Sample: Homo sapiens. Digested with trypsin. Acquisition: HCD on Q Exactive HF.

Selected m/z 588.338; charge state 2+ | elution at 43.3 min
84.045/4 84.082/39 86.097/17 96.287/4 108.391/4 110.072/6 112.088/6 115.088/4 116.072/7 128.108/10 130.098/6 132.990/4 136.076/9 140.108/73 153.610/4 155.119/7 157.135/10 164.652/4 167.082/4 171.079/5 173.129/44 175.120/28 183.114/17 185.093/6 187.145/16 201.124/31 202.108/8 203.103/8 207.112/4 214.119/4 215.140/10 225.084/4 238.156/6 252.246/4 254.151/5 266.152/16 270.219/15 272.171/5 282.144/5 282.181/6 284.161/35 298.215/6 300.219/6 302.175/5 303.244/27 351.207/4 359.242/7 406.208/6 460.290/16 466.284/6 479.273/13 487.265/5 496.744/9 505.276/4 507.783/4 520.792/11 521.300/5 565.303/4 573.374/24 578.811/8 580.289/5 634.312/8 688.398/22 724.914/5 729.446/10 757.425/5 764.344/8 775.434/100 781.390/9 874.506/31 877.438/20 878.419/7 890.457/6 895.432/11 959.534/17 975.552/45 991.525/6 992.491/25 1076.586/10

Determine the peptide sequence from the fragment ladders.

Precursor: m/z 588.338; charge: 2+; neutral mass: 1174.661 Da.

y ions in order from the C-terminus, measured from water plus a proton (19.018):
y1 175.120: +156.102 = R
y ion 359.242: +184.122 = perhaps A + L/I (order unknown)
y ion 460.290: +101.048 = T
y ion 573.374: +113.084 = L/I
y ion 688.398: +115.024 = D
y ion 775.434: +87.036 = S
y ion 874.506: +99.072 = V
y ion 975.552: +101.046 = T
y ion 1076.586: +101.034 = T
What is left from the last y ion to MH+: 99.08 = V

b series from the N-terminal end, starting value H+ (1.007):
b2 201.124: +200.117 = perhaps L/I + S, or T + V (order unknown)
b3 302.175: +101.051 = T

Putting the steps together: VTTVSDLT[184.122]R. This is not a full sequence. L is written for L/I.

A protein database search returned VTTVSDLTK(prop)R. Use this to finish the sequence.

184.122 Da is K(prop), whose residues add up to 184.121.
Total: 1174.656 Da calculated, 1174.661 Da from the precursor.

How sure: high
Assignments:
86.097	immonium L/I
112.088	immonium R-NH3
173.129	a2
175.120	y1
183.114	b2-H2O
185.093	int(TT-H2O)
187.145	int(LT-CO)
201.124	b2
203.103	int(TT)
215.140	int(LT)
284.161	b3-H2O
302.175	b3
359.242	y2
460.290	y3
479.273	y8-H2O(2+)
573.374	y4
688.398	y5
757.425	y6-H2O
775.434	y6
874.506	y7
975.552	y8
1076.586	y9